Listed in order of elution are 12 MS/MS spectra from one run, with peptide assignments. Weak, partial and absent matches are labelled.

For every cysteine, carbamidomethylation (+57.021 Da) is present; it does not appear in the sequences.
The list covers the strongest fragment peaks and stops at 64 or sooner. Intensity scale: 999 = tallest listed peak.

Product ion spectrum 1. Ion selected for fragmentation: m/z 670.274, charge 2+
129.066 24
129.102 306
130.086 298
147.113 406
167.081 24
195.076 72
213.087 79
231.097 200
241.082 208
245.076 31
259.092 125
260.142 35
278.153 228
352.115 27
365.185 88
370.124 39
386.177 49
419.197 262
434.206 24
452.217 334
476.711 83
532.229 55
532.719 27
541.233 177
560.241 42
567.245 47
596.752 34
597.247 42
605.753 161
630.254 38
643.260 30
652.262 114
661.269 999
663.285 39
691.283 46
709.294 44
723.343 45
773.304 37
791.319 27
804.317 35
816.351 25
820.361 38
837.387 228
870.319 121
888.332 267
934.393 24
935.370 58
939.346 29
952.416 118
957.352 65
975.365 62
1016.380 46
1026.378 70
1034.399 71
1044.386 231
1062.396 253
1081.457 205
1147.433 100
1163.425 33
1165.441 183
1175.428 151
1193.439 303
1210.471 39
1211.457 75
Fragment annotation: 129.102 = y1-H2O+ | 130.086 = y1-NH3+ | 147.113 = y1+ | 231.097 = a2+ | 241.082 = b2-H2O+ | 245.076 = int ED | 259.092 = b2+ | 260.142 = y2-H2O+ | 278.153 = y2+ | 365.185 = y3+ | 370.124 = b3-H2O+ | 386.177 = int DNR | 419.197 = y7++ | 434.206 = y4-H2O+ | 452.217 = y4+ | 476.711 = y8++ | 532.229 = y9-H2O++ | 532.719 = y9-NH3++ | 541.233 = y9++ | 567.245 = y5+ | 596.752 = y10-H2O++ | 605.753 = y10++ | 661.269 = precursor-H2O++ | 723.343 = y6+ | 773.304 = b6+ | 820.361 = y7-NH3+ | 837.387 = y7+ | 870.319 = b7-H2O+ | 888.332 = b7+ | 952.416 = y8+ | 957.352 = b8-H2O+ | 975.365 = b8+ | 1034.399 = a9+ | 1044.386 = b9-H2O+ | 1062.396 = b9+ | 1081.457 = y9+ | 1165.441 = a10+ | 1175.428 = b10-H2O+ | 1193.439 = b10+
Ranked matches: {"EEEDNRDSSMK": "confident"}
Chemical formula: C50H82N16O25S
Source protein: Chromogranin-A (CHGA, P10645)
Location: 363-373

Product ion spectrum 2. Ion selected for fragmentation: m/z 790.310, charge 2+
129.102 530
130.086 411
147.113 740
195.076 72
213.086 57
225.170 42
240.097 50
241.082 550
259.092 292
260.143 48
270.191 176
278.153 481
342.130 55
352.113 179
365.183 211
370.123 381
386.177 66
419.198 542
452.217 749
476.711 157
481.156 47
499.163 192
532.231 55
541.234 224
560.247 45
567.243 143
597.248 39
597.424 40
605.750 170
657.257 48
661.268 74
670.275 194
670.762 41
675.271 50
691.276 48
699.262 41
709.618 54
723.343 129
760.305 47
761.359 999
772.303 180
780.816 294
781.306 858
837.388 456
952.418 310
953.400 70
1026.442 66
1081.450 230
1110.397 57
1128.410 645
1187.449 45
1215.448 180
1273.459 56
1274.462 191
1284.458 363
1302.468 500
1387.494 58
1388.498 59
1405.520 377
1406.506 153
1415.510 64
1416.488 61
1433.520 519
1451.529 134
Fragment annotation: 129.102 = y1-H2O+ | 130.086 = y1-NH3+ | 147.113 = y1+ | 213.086 = a2+ | 241.082 = b2+ | 259.092 = int EE | 260.143 = y2-H2O+ | 278.153 = y2+ | 342.130 = a3+ | 352.113 = b3-H2O+ | 365.183 = y3+ | 370.123 = b3+ | 386.177 = int DNR | 419.198 = y7++ | 452.217 = y4+ | 476.711 = y8++ | 481.156 = b4-H2O+ | 499.163 = b4+ | 532.231 = y9-H2O++ | 541.234 = y9++ | 567.243 = y5+ | 605.750 = y10++ | 661.268 = y11-H2O++ | 670.275 = y11++ | 723.343 = y6+ | 781.306 = precursor-H2O++ | 837.388 = y7+ | 952.418 = y8+ | 1081.450 = y9+ | 1110.397 = b9-H2O+ | 1128.410 = b9+ | 1187.449 = a10+ | 1215.448 = b10+ | 1284.458 = b11-H2O+ | 1302.468 = b11+ | 1405.520 = a12+ | 1415.510 = b12-H2O+ | 1416.488 = b12-NH3+ | 1433.520 = b12+
Ranked matches: {"(-17.03)-QEEEEDNRDSSMK": "confident"}
Chemical formula: C60H94N18O30S
Source protein: Chromogranin-A (CHGA, P10645)
Location: 361-373

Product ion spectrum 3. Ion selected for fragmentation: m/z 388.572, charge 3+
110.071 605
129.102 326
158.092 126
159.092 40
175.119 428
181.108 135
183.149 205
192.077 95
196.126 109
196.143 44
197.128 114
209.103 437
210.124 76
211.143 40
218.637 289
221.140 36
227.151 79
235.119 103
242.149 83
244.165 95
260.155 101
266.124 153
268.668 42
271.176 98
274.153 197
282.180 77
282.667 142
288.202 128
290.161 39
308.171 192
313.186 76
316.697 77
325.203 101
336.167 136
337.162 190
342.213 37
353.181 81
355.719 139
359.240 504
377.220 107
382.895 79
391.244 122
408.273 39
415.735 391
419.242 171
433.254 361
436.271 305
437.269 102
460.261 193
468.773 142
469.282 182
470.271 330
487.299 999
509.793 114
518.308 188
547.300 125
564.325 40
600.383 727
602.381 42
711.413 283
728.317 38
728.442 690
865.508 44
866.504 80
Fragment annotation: 110.071 = imm H | 158.092 = y1-NH3+ | 175.119 = y1+ | 181.108 = int AH-CO | 209.103 = int AH | 210.124 = b4-NH3++ | 211.143 = b2-NH3+ | 218.637 = b4++ | 242.149 = int QL | 266.124 = int HQ | 271.176 = y2-NH3+ | 274.153 = b5-NH3++ | 282.180 = b3-NH3+ | 282.667 = b5++ | 288.202 = y2+ | 308.171 = int VAH | 313.186 = int LQA | 337.162 = int AHQ | 342.213 = y3-NH3+ | 359.240 = y3+ | 382.895 = precursor-NH3+++ | 408.273 = a4+ | 419.242 = b4-NH3+ | 433.254 = y7++ | 436.271 = b4+ | 460.261 = y8-NH3++ | 468.773 = y8++ | 470.271 = y4-NH3+ | 487.299 = y4+ | 509.793 = y9-NH3++ | 518.308 = y9++ | 547.300 = b5-NH3+ | 564.325 = b5+ | 600.383 = y5+ | 711.413 = y6-NH3+ | 728.442 = y6+ | 865.508 = y7+
Ranked matches: {"KVAHQLQALR": "confident"}
Chemical formula: C51H90N18O13
Source protein: Chromogranin-A (CHGA, P10645)
Location: 446-455

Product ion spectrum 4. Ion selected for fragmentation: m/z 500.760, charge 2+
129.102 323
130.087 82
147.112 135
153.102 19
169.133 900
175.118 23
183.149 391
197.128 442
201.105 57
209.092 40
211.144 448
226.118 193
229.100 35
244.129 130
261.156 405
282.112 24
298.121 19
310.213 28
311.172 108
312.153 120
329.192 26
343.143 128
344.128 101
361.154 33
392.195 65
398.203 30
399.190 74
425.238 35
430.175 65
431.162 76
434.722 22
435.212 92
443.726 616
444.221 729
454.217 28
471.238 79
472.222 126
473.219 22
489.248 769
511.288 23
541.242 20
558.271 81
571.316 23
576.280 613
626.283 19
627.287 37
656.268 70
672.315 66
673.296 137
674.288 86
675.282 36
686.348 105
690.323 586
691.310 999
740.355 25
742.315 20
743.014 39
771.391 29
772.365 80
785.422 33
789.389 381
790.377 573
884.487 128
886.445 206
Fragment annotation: 129.102 = y1-H2O+ | 130.087 = y1-NH3+ | 147.112 = y1+ | 169.133 = int PV-CO | 183.149 = a2+ | 197.128 = int PV | 201.105 = int PM-CO | 211.144 = b2+ | 229.100 = int PM | 244.129 = y2-NH3+ | 261.156 = y2+ | 310.213 = b3+ | 311.172 = int PVN | 343.143 = int PMN | 392.195 = y3+ | 398.203 = int PVNS | 430.175 = int NSPM | 434.722 = y8-H2O++ | 435.212 = y8-NH3++ | 443.726 = y8++ | 471.238 = y4-H2O+ | 472.222 = y4-NH3+ | 489.248 = y4+ | 511.288 = b5+ | 558.271 = y5-H2O+ | 576.280 = y5+ | 672.315 = y6-H2O+ | 673.296 = y6-NH3+ | 690.323 = y6+ | 772.365 = y7-NH3+ | 789.389 = y7+ | 886.445 = y8+
Ranked matches: {"LPVNSPMNK isolated at M+1": "tentative", "LPVN(+0.98)SPMNK": "tentative"}
The 1 Da shift has two readings: isotope or deamidation.
Source protein: Chromogranin-A (CHGA, P10645)
Location: 19-27

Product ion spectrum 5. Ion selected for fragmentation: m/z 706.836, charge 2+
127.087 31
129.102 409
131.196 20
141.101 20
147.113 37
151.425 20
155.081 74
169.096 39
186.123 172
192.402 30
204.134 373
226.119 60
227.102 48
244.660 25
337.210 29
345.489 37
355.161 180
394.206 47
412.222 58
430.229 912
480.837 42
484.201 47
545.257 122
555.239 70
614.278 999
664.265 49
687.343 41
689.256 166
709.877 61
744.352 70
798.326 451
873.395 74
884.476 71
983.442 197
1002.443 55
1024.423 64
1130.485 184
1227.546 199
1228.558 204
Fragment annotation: 127.087 = int PG-CO | 129.102 = y1-H2O+ | 147.113 = y1+ | 155.081 = int PG | 169.096 = b2-NH3+ | 186.123 = b2+ | 204.134 = y2+ | 226.119 = int PGA | 227.102 = int PE | 355.161 = int PGAE | 394.206 = b5-NH3+ | 412.222 = y4-H2O+ | 430.229 = y4+ | 484.201 = int PGAEE | 545.257 = y5+ | 555.239 = int PGAEEA | 614.278 = y12++ | 744.352 = y7+ | 873.395 = y8+ | 983.442 = b10+ | 1002.443 = y9+ | 1130.485 = y11+ | 1227.546 = y12+ | 1228.558 = y12+ isotope
Ranked matches: {"GKPGAEEAQDPEGK": "confident"}
Chemical formula: C58H93N17O24
Source protein: Chromogranin-A (CHGA, P10645)
Location: 281-294

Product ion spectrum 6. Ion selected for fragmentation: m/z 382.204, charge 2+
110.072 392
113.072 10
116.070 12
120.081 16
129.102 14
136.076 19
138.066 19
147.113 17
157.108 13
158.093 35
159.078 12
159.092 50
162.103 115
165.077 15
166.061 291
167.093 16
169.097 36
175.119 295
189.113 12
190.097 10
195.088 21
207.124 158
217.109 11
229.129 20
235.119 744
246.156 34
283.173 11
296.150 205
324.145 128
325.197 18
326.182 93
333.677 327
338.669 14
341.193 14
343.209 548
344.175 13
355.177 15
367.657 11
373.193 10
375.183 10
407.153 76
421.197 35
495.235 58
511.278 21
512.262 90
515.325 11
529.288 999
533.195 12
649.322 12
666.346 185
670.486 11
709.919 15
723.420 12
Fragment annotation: 110.072 = imm H | 157.108 = y1-H2O+ | 158.093 = y1-NH3+ | 159.092 = imm W | 169.097 = int PA | 175.119 = y1+ | 207.124 = a2+ | 217.109 = b2-H2O+ | 229.129 = y2-NH3+ | 235.119 = b2+ | 246.156 = y2+ | 296.150 = int HW-CO | 324.145 = int HW | 325.197 = y3-H2O+ | 326.182 = y3-NH3+ | 333.677 = y5++ | 343.209 = y3+ | 355.177 = int WPA | 421.197 = b3+ | 511.278 = y4-H2O+ | 512.262 = y4-NH3+ | 529.288 = y4+ | 649.322 = y5-NH3+ | 666.346 = y5+
Ranked matches: {"PHWPAR": "confident"}
Chemical formula: C36H50N12O7

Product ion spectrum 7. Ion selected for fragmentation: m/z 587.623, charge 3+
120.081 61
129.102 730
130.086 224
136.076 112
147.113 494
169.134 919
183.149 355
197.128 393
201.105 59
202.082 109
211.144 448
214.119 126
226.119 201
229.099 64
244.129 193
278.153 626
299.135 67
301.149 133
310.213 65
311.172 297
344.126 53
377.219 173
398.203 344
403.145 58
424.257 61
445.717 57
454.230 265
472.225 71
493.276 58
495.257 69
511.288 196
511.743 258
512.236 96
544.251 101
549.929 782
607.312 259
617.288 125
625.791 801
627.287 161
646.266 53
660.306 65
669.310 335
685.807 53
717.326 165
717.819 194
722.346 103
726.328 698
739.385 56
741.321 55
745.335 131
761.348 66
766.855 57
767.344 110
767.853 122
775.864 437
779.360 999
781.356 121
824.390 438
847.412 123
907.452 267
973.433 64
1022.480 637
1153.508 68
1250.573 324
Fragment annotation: 129.102 = y1-H2O+ | 130.086 = y1-NH3+ | 147.113 = y1+ | 169.134 = int PV-CO | 183.149 = a2+ | 197.128 = int PV | 201.105 = int PM-CO | 202.082 = int NS | 211.144 = b2+ | 214.119 = int VN | 229.099 = int PM | 244.129 = int N(+0.98)K | 278.153 = y2+ | 299.135 = int NSP | 301.149 = int VNS | 310.213 = b3+ | 311.172 = int PVN | 344.126 = int PMN(+0.98) | 377.219 = y3+ | 398.203 = int PVNS | 403.145 = int GDTE | 424.257 = b4+ | 445.717 = y8-NH3++ | 454.230 = y8++ | 472.225 = int PMN(+0.98)K | 493.276 = b5-H2O+ | 495.257 = int PVNSP | 511.288 = b5+ | 511.743 = y9++ | 549.929 = y15+++ | 607.312 = y5+ | 625.791 = y11++ | 660.306 = y12-H2O++ | 669.310 = y12++ | 717.326 = y13-H2O++ | 717.819 = y13-NH3++ | 722.346 = y6+ | 726.328 = y13++ | 739.385 = b7+ | 761.348 = y7-H2O+ | 766.855 = y14-H2O++ | 767.344 = y14-NH3++ | 767.853 = y14-NH3++ isotope | 775.864 = y14++ | 779.360 = y7+ | 824.390 = y15++ | 907.452 = y8+ | 1022.480 = y9+ | 1250.573 = y11+
Ranked matches: {"LPVNSPMN(+0.98)KGDTEVMK": "confident"}
Chemical formula: C74H125N19O26S2
Source protein: Chromogranin-A (CHGA, P10645)
Location: 19-34

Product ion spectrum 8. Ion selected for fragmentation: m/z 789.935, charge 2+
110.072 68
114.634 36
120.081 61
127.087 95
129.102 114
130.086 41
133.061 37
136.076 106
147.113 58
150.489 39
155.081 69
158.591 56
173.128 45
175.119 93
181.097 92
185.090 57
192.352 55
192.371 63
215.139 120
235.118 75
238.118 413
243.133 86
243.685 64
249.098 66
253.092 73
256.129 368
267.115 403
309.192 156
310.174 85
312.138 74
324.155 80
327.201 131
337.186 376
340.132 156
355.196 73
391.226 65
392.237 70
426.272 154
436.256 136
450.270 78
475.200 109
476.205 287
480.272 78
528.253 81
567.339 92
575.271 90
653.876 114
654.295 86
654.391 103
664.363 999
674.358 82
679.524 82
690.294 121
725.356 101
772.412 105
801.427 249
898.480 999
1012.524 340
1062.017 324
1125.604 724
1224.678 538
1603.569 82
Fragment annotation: 110.072 = imm H | 127.087 = a2+ | 129.102 = y1-H2O+ | 130.086 = y1-NH3+ | 136.076 = imm Y | 147.113 = y1+ | 155.081 = b2+ | 185.090 = int PS | 235.118 = int PH | 238.118 = b3-H2O+ | 256.129 = b3+ | 310.174 = y2+ | 327.201 = a4+ | 337.186 = b4-H2O+ | 355.196 = b4+ | 426.272 = int VVLN | 436.256 = b5-H2O+ | 480.272 = y4+ | 567.339 = b6+ | 664.363 = y6+ | 801.427 = y7+ | 898.480 = y8+ | 1012.524 = y9+ | 1125.604 = y10+ | 1224.678 = y11+
Ranked matches: {"GPTVVLNPHPSLGYK": "confident"}
Chemical formula: C73H115N19O20
Source protein: Chromogranin-A (CHGA, P10645)
Location: 249-263

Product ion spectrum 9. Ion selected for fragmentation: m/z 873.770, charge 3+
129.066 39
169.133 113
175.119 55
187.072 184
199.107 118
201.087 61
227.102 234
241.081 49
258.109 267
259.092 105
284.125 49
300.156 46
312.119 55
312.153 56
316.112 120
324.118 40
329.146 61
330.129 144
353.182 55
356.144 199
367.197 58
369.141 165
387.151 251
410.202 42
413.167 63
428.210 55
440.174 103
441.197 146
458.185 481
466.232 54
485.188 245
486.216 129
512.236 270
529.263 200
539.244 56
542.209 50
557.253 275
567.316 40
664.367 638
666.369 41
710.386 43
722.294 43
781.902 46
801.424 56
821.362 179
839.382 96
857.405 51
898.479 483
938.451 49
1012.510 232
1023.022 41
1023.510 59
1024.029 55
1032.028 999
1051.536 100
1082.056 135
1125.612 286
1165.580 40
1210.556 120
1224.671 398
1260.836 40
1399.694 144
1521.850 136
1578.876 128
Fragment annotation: 129.066 = b2+ | 187.072 = int GE | 199.107 = int PT | 201.087 = int EA | 227.102 = int PE | 241.081 = int EE-H2O | 258.109 = b3+ | 259.092 = int EE | 284.125 = int EGP | 300.156 = int EAV | 312.119 = int EEA-H2O | 316.112 = int GEE | 330.129 = int EEA | 356.144 = int PEE | 367.197 = y3+ | 369.141 = b4-H2O+ | 387.151 = b4+ | 413.167 = int EEGP | 440.174 = b5-H2O+ | 458.185 = b5+ | 485.188 = int PEEE | 529.263 = a6+ | 539.244 = b6-H2O+ | 542.209 = int PEEEG | 557.253 = b6+ | 567.316 = y5+ | 664.367 = y6+ | 801.424 = y7+ | 898.479 = y8+ | 1012.510 = y9+ | 1023.022 = y19-H2O++ | 1023.510 = y19-NH3++ | 1032.028 = y19++ | 1125.612 = y10+ | 1224.671 = y11+ | 1521.850 = y14+ | 1578.876 = y15+
Ranked matches: {"AGEEAVPEEEGPTVVLNPHPSLGYK": "confident"}
Chemical formula: C116H179N29O40
Source protein: Chromogranin-A (CHGA, P10645)
Location: 239-263

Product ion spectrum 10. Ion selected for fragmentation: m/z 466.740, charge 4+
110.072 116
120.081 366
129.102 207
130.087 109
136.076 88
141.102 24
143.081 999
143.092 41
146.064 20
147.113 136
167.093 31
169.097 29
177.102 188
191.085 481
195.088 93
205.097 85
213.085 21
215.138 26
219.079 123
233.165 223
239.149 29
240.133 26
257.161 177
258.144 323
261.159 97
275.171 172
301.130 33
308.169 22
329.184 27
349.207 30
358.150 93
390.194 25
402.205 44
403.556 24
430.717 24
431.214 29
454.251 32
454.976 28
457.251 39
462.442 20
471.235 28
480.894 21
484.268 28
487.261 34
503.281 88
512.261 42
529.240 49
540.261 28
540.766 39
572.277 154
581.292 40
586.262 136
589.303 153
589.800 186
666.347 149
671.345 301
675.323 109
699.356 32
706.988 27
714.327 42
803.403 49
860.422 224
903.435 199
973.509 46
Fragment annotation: 110.072 = imm H | 120.081 = imm F | 129.102 = y1-H2O+ | 130.087 = y1-NH3+ | 136.076 = imm Y | 143.081 = b1+ | 147.113 = y1+ | 167.093 = int GH-CO | 177.102 = int GF-CO | 191.085 = int SM-CO | 195.088 = int GH | 205.097 = int GF | 219.079 = int SM | 233.165 = int FI-CO | 257.161 = y2-H2O+ | 258.144 = y2-NH3+ | 261.159 = int FI | 275.171 = y2+ | 301.130 = int HY | 308.169 = int IGH | 358.150 = int GHY | 390.194 = y3+ | 402.205 = y6++ | 430.717 = y7++ | 471.235 = int IGHY | 487.261 = y8++ | 503.281 = y4+ | 529.240 = int HYLD | 589.303 = y10++ | 589.800 = y10++ isotope | 666.347 = y5+ | 803.403 = y6+ | 860.422 = y7+ | 973.509 = y8+
Ranked matches: {"(+43.01)-VLGRSMGFIGHYLDQK": "fairly confident"}
Chemical formula: C83H130N24O23S
Source protein: ATP-citrate synthase (ACLY, P53396)
Location: 1062-1077

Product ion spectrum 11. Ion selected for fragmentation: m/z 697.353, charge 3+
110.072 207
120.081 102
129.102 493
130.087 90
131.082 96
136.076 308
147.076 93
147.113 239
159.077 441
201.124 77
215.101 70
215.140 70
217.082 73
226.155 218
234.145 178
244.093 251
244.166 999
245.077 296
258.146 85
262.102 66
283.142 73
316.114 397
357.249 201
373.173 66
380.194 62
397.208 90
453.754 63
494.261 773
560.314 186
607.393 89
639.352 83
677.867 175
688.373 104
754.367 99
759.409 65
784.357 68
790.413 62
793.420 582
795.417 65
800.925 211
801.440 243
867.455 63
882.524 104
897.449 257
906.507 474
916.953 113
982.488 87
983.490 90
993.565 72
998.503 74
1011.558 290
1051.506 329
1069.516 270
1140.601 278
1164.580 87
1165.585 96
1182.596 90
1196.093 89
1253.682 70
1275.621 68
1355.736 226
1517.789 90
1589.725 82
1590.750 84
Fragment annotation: 110.072 = imm H | 120.081 = imm F | 129.102 = y1-H2O+ | 130.087 = y1-NH3+ | 131.082 = a2+ | 136.076 = imm Y | 147.113 = y1+ | 159.077 = b2+ | 226.155 = y2-H2O+ | 244.166 = y2+ | 258.146 = b3+ | 316.114 = int DEA | 357.249 = y3+ | 373.173 = b4+ | 607.393 = y5+ | 677.867 = y11++ | 759.409 = y12++ | 882.524 = y7+ | 916.953 = y15++ | 993.565 = y8-H2O+ | 1011.558 = y8+ | 1140.601 = y9+ | 1253.682 = y10+ | 1517.789 = y12+
Ranked matches: {"TGVDEAYTLEEFQHLLPK": "confident"}
Chemical formula: C95H144N22O31
Source protein: Xaa-Pro aminopeptidase 3 (XPNPEP3, Q9NQH7)
Location: 177-194
Apparently also in the isolation window: SSSIIHEIDSILGNKPYSK/3 at m/z 696.70, with 234.145 = y2+ | 262.102 = b3+ | 397.208 = y3+ | 494.261 = y4+ | 793.420 = y7+ | 867.455 = b8+ | 906.507 = y8+ | 982.488 = b9+ | 1069.516 = b10+ | 1182.596 = b11+

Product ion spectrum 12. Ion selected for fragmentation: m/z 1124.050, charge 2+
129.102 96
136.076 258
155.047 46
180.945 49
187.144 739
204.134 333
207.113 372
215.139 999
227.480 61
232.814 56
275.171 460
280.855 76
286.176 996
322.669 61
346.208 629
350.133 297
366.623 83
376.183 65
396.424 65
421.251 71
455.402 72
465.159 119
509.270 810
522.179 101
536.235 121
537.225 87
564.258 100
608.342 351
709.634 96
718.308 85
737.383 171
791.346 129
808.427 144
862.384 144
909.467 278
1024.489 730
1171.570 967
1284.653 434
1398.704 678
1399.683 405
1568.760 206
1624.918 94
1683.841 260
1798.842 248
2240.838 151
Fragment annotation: 129.102 = y1-H2O+ | 136.076 = imm Y | 187.144 = a2+ | 204.134 = y2+ | 215.139 = b2+ | 275.171 = y3+ | 286.176 = b3+ | 346.208 = y4+ | 350.133 = int AYD | 465.159 = int AYDN(+0.98) | 509.270 = y5+ | 564.258 = b5+ | 608.342 = y6+ | 718.308 = b7-H2O+ | 737.383 = y7+ | 808.427 = y8+ | 909.467 = y9+ | 1024.489 = y10+ | 1171.570 = y11+ | 1284.653 = y12+ | 1398.704 = y13+ | 1683.841 = y16+ | 1798.842 = y17+
Ranked matches: {"TLAYDN(+0.98)GINLFDTAEVYAAGK": "leaning", "TLAYDNGIN(+0.98)LFDTAEVYAAGK": "doubtful"}
The peaks do not settle the modification site.
Source protein: Voltage-gated potassium channel subunit beta-2 (KCNAB2, Q13303)
Location: 74-94

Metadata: Taxon: Homo sapiens. Fragmentation by HCD.